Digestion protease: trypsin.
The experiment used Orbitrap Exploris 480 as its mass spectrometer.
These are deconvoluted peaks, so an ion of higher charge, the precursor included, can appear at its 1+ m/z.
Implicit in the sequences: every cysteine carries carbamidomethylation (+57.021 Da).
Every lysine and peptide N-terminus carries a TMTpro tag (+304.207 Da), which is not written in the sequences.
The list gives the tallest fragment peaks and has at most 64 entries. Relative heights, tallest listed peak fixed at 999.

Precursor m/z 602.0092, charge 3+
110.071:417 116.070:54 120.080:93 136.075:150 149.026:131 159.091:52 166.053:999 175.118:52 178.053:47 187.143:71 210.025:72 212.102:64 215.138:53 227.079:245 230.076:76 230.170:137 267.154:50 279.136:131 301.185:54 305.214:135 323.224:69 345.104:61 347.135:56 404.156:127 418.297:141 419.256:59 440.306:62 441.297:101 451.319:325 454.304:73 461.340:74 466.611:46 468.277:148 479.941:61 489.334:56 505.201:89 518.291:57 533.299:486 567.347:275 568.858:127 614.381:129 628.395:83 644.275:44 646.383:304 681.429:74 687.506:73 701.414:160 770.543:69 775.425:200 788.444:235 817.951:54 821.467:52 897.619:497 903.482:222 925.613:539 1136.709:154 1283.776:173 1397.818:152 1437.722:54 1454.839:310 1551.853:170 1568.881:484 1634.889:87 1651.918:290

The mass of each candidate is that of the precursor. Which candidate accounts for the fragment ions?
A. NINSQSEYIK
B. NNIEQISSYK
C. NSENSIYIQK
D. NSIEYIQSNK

Answer: B (NNIEQISSYK). The counts of b and y ions that match are 3 for A, 9 for B, 2 for C and 2 for D.

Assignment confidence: firm
Peak annotations: 136.075 immonium Y, 305.214 whole tag, 419.256 b1, 451.319 y1, 533.299 b2, 614.381 y2, 646.383 b3, 701.414 y3, 775.425 b4, 788.444 y4, 903.482 b5